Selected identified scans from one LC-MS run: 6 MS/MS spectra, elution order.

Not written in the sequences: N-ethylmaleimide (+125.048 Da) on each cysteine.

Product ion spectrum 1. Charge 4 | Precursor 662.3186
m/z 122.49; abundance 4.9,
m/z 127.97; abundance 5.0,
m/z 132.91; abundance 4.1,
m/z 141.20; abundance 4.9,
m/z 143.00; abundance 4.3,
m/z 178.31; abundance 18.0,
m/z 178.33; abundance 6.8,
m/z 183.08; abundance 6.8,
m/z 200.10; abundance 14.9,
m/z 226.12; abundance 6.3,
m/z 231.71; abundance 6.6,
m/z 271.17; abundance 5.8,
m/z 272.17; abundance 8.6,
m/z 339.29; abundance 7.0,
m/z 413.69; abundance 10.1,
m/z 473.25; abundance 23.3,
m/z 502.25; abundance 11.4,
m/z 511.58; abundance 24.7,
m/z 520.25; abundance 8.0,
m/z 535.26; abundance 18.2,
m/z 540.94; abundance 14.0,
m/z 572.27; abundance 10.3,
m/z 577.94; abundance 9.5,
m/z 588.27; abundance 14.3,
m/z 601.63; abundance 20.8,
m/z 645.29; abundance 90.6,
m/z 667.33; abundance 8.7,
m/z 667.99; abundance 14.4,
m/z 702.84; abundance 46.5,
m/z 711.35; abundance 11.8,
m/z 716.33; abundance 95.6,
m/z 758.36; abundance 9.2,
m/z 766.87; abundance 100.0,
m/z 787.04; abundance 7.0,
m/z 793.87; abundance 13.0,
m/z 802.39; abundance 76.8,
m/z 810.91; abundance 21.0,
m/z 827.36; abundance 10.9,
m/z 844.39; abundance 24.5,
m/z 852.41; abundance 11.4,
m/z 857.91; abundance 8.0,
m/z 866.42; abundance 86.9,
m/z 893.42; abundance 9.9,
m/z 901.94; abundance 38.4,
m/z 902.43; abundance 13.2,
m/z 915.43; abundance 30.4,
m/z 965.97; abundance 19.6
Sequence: VTQQHAQFHQQAQAQAQAGDNSPR
Confidence: 90%
Peak labels: internal AQ 200.10, y2 272.17, y8-H2O++ 413.69, y4 473.25, b13+++ 511.58, b14+++ 535.26, y5 588.27, b16+++ 601.63, y6 645.29, b11++ 667.33, b18+++ 667.99, b12++ 702.84, y7 716.33, b13++ 766.87, b14-NH3++ 793.87, b14++ 802.39, y8-NH3 827.36, y8 844.39, b15-NH3++ 857.91, b15++ 866.42, b16-NH3++ 893.42, b16++ 901.94, y9 915.43, b17++ 965.97

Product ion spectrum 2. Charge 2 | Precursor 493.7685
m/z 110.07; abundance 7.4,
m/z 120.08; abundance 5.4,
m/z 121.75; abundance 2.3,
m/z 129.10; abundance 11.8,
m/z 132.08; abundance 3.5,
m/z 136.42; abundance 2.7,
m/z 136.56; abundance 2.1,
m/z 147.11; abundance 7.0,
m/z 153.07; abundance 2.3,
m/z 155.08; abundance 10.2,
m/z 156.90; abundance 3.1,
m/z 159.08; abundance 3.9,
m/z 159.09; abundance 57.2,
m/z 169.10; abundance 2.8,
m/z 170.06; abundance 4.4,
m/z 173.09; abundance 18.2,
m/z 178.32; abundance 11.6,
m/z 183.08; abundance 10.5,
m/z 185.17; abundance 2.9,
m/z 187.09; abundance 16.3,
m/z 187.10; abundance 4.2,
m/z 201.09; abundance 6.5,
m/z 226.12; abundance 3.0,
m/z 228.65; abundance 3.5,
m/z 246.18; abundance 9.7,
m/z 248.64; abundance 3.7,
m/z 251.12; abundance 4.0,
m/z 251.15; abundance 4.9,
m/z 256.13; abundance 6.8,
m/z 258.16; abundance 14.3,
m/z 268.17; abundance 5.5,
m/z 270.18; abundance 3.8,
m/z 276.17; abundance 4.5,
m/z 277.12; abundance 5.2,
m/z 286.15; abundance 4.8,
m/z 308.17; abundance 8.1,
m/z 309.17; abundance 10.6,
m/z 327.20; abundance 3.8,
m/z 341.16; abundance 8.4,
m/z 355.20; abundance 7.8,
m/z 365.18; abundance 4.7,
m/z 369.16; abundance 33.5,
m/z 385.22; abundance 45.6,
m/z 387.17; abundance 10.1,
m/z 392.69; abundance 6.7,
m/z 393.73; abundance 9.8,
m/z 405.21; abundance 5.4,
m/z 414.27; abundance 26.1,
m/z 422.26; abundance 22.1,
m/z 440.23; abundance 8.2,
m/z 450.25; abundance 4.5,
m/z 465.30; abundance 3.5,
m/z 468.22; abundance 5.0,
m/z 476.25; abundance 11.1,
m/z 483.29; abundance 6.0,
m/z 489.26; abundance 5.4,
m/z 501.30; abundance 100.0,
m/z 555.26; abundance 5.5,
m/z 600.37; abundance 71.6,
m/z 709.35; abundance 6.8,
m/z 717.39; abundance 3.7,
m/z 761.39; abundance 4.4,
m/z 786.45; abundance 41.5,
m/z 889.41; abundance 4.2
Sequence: EAWVSPAVK
Confidence: 99%
Peak labels: y1-H2O 129.10, y1 147.11, imm(W) 159.09, internal PA 169.10, a2 173.09, b2-H2O 183.08, b2 201.09, y2 246.18, internal SPA 256.13, internal WV-CO 258.16, internal PAV 268.17, internal WV 286.15, internal VSPA 355.20, b3-H2O 369.16, y7-NH3++ 385.22, b3 387.17, y7++ 393.73, y4 414.27, b4-H2O 468.22, y5-H2O 483.29, y5 501.30, b5-H2O 555.26, y6 600.37, y7 786.45

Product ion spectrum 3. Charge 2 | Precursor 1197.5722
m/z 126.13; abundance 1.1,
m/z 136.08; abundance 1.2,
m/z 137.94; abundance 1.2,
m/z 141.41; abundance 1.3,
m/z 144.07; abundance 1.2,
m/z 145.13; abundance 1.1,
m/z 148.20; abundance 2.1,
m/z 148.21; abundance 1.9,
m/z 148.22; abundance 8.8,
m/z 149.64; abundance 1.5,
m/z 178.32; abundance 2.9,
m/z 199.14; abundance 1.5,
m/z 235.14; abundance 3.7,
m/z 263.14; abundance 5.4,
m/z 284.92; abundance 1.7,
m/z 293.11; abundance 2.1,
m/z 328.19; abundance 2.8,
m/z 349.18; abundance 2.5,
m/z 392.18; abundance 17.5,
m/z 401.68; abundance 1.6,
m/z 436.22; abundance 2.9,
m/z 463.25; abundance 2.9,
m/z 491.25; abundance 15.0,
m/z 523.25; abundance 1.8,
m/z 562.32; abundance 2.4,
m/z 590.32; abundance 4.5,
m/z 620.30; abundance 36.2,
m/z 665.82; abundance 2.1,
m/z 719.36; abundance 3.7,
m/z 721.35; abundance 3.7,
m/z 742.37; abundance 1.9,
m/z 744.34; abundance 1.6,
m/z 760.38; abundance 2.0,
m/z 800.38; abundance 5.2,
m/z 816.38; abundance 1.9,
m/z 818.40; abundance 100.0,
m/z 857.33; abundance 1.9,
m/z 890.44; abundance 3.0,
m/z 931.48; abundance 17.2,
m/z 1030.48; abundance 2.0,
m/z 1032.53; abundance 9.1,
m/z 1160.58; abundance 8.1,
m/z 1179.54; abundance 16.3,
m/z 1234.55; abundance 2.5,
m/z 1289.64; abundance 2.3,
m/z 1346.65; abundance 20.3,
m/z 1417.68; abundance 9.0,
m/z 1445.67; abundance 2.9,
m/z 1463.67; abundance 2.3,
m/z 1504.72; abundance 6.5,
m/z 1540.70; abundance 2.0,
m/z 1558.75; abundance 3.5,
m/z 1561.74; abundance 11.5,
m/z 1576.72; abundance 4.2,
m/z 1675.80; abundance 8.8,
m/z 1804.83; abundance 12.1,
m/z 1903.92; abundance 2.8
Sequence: VYEVVENGSAGEQTLPTPSSSSR
Confidence: 99%
Peak labels: imm(Y) 136.08, internal VV 199.14, a2 235.14, b2 263.14, internal YE 293.11, internal EVV 328.19, y3 349.18, b3 392.18, y4 436.22, a4 463.25, b4 491.25, y5 523.25, a5 562.32, b5 590.32, y6 620.30, b6 719.36, y7 721.35, y15-NH3++ 744.34, y8-H2O 800.38, b7-NH3 816.38, y8 818.40, b8 890.44, y9 931.48, b10-H2O 1030.48, y10 1032.53, y11 1160.58, b12 1234.55, y12 1289.64, y13 1346.65, y14 1417.68, b14-H2O 1445.67, b14 1463.67, y15 1504.72, b15-H2O 1558.75, y16 1561.74, b15 1576.72, y17 1675.80, y18 1804.83, y19 1903.92

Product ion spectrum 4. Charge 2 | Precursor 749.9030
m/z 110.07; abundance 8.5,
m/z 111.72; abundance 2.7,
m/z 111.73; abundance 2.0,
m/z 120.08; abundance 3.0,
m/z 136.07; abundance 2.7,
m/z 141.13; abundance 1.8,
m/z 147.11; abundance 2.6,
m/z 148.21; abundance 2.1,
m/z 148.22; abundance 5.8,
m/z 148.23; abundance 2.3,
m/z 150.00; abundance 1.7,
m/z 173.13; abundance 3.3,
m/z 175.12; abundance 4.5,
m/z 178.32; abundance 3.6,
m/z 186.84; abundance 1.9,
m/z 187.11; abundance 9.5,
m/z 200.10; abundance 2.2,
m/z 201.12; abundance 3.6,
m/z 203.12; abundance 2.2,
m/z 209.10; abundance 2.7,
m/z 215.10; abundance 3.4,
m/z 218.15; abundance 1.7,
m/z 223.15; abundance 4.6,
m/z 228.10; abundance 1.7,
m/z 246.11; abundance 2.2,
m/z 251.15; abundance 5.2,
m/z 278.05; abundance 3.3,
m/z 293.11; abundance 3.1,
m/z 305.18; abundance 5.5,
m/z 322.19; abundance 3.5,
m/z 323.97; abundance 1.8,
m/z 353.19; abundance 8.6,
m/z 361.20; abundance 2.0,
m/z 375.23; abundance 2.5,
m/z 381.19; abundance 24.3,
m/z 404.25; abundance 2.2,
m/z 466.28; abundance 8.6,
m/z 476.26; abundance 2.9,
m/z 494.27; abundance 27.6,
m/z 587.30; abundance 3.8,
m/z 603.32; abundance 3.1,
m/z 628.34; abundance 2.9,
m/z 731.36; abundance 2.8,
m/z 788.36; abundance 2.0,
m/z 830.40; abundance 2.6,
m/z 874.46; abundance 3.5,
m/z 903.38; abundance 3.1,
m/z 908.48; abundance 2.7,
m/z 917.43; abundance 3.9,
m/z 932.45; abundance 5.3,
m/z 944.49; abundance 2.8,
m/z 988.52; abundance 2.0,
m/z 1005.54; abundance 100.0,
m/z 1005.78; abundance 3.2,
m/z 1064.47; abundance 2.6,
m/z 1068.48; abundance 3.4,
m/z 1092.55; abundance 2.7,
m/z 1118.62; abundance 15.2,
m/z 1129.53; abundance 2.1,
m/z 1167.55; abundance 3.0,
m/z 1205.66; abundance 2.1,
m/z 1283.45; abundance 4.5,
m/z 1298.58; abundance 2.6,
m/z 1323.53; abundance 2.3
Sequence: TAAHLPGYLAESLR
Confidence: 90%
Peak labels: imm(H) 110.07, imm(Y) 136.07, internal SL-CO 173.13, y1 175.12, internal SL 201.12, internal AH 209.10, internal HL-CO 223.15, internal HL 251.15, internal AHL 322.19, a4 353.19, y3 375.23, b4 381.19, a5 466.28, b5-H2O 476.26, b5 494.27, y11++ 628.34, y8 908.48, y9-NH3 988.52, y9 1005.54, y10 1118.62

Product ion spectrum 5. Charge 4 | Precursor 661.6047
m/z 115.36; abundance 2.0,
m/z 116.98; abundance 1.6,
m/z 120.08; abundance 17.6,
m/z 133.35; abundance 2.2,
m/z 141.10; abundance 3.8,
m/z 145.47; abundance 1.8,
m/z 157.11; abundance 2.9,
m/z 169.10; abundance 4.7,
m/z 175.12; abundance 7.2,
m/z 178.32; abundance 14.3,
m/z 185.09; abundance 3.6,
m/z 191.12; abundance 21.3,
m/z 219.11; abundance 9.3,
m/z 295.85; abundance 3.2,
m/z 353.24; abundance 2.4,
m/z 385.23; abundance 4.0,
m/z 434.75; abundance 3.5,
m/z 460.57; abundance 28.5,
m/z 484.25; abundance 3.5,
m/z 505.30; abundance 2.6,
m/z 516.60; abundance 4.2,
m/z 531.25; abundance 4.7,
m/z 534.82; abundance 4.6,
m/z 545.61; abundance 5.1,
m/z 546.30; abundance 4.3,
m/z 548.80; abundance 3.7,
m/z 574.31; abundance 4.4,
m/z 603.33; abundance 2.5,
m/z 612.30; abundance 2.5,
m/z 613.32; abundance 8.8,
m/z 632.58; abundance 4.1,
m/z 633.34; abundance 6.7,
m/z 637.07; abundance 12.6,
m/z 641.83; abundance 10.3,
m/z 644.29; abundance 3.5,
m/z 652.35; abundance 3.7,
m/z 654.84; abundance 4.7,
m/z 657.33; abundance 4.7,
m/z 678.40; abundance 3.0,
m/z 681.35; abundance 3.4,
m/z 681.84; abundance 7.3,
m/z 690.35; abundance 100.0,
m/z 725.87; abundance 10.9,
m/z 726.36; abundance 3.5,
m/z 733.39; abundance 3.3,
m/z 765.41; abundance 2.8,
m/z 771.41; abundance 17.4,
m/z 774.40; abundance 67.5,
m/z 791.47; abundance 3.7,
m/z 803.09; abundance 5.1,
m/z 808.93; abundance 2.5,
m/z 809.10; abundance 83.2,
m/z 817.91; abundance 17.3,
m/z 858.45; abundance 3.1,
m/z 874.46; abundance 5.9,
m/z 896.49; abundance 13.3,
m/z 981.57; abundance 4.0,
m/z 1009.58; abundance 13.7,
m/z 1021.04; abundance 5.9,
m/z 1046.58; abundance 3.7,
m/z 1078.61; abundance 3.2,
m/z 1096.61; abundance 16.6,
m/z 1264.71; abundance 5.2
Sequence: AFLDRPPVLSPAPGPSEQGPEGLRR
Confidence: 90%
Peak labels: imm(F) 120.08, internal PA-CO 141.10, y1-H2O 157.11, internal PA 169.10, y1 175.12, internal SP 185.09, a2 191.12, b2 219.11, y13+++ 460.57, y14+++ 484.25, y15+++ 516.60, y16+++ 545.61, b5 603.33, y11++ 613.32, y12++ 641.83, y13-H2O++ 681.35, y13-NH3++ 681.84, y13++ 690.35, y14++ 725.87, y22+++ 771.41, y15++ 774.40, y23+++ 809.10, y16++ 817.91, y17++ 874.46, b8 896.49, b9 1009.58, y20++ 1021.04, b10-H2O 1078.61, b10 1096.61, b12 1264.71

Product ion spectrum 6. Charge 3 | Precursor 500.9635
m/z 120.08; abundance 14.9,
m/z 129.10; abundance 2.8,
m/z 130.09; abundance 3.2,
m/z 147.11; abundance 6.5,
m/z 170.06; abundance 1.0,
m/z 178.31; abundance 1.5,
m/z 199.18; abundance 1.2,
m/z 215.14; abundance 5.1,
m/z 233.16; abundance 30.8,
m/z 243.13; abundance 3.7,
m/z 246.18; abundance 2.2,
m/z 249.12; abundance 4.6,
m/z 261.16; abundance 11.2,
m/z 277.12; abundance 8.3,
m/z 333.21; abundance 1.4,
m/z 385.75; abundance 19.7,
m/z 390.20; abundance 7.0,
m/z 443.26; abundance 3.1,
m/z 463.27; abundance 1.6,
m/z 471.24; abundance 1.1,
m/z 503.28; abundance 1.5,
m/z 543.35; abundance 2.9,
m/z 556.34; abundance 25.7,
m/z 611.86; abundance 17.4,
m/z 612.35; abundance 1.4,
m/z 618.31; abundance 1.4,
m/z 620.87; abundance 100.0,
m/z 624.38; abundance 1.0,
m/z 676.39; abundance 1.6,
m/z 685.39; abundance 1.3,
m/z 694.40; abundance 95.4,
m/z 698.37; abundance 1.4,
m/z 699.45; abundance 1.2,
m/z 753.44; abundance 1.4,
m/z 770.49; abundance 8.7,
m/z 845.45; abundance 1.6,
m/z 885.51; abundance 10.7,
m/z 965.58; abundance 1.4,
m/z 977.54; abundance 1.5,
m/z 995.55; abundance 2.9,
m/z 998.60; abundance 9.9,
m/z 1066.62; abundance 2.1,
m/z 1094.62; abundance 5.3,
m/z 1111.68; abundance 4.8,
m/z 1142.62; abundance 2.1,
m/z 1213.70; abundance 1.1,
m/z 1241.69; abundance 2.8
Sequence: IFELLDARPLSVK
Confidence: 99%
Peak labels: imm(F) 120.08, y1-H2O 129.10, y1-NH3 130.09, y1 147.11, y4-NH3++ 215.14, a2 233.16, internal EL 243.13, y2 246.18, internal FE-CO 249.12, b2 261.16, internal FE 277.12, y3 333.21, y7++ 385.75, b3 390.20, y8++ 443.26, y12+++ 463.27, internal ELLD 471.24, b4 503.28, y5 543.35, y10++ 556.34, y11-H2O++ 611.86, y11-NH3++ 612.35, y11++ 620.87, y12-H2O++ 685.39, y12++ 694.40, y6 699.45, y7 770.49, y8 885.51, y9 998.60, y10 1111.68

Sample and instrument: Species listed for the study: Yarrowia lipolytica and Rhodotorula toruloides. Sample details: strain: IFO0880; material: cells; method: label-free data-dependent acquisition, Orbitrap Fusion Lumos. Digestion enzyme: trypsin. The experiment used HCD for fragmentation.